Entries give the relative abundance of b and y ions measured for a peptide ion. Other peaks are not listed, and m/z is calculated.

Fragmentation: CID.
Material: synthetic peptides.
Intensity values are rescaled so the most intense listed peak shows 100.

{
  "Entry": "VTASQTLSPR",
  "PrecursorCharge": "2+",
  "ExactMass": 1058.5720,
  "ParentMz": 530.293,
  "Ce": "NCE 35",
  "masses": [359.204, 859.463, 701.394, 272.172, 788.426, 573.336, 472.288, 201.123, 480.759, 430.235, 487.251, 588.299, 175.119, 960.511, 351.201, 394.717],
  "heights": [100, 50, 43, 40, 35, 27, 24, 13, 12, 10, 10, 5, 4, 3, 2, 2],
  "label": ["y3", "y8", "y6", "y2", "y7", "y5", "y4", "b2", "y9^2+", "y8^2+", "b5", "b6", "y1", "y9", "y6^2+", "y7^2+"]
}

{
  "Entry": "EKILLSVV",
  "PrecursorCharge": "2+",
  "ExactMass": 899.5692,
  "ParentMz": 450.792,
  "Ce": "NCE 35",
  "masses": [304.187, 783.497, 392.252, 417.271, 597.397, 217.155, 643.439, 484.313, 530.355, 684.429, 371.229],
  "heights": [100, 66, 53, 53, 41, 25, 25, 16, 16, 9, 6],
  "label": ["y3", "b7", "b7^2+", "y4", "b5", "y2", "y6", "b4", "y5", "b6", "b3"]
}

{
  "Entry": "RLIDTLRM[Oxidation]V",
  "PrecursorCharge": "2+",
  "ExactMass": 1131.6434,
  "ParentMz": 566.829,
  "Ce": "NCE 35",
  "masses": [498.303, 635.354, 434.772, 508.289],
  "heights": [100, 67, 25, 8],
  "label": ["b4", "y5", "b7^2+", "b8^2+"]
}

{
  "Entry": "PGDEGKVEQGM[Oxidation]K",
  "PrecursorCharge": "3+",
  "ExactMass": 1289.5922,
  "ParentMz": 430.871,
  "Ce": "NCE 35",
  "masses": [597.277, 446.731, 511.253, 568.766, 406.693, 399.151, 479.228, 608.271, 584.267, 270.108, 342.172, 351.170, 707.339, 354.173, 470.722, 572.751, 418.221, 147.113, 155.081, 456.173, 499.233],
  "heights": [100, 35, 30, 30, 27, 23, 22, 20, 18, 13, 13, 12, 12, 10, 10, 7, 5, 3, 3, 3, 3],
  "label": ["y11^2+", "y8^2+", "y9^2+", "y10^2+", "b8^2+", "b4", "y4", "y5", "b6", "b3", "b7^2+", "y3", "y6", "y6^2+", "b9^2+", "b11^2+", "y7^2+", "y1", "b2", "b5", "b10^2+"]
}

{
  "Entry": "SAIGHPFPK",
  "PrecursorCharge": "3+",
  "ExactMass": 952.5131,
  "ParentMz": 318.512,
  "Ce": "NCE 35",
  "masses": [398.229, 341.687, 159.076, 313.176, 433.748, 147.113, 244.166, 404.211, 282.150, 488.287, 272.160, 466.241, 233.624, 391.234],
  "heights": [100, 19, 17, 11, 10, 8, 5, 4, 3, 3, 2, 2, 1, 1],
  "label": ["y7^2+", "y6^2+", "b2", "y5^2+", "y8^2+", "y1", "y2", "b8^2+", "b6^2+", "y4", "b3", "b5", "b5^2+", "y3"]
}

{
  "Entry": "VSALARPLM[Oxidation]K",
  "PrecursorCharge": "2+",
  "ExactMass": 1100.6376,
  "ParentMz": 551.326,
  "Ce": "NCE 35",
  "masses": [731.423, 501.792, 458.276, 598.367, 504.285, 660.386, 955.539, 915.544, 844.507, 808.504, 422.757, 258.145, 478.273, 1002.576, 294.148, 371.229, 442.266, 187.108, 404.756, 330.697, 366.215],
  "heights": [100, 94, 78, 74, 63, 50, 44, 36, 30, 26, 24, 18, 14, 13, 12, 11, 11, 10, 4, 2, 1],
  "label": ["y6", "y9^2+", "y8^2+", "b6", "y4", "y5", "b9", "y8", "y7", "b8", "y7^2+", "b3", "b9^2+", "y9", "y2", "b4", "b5", "b2", "b8^2+", "y5^2+", "y6^2+"]
}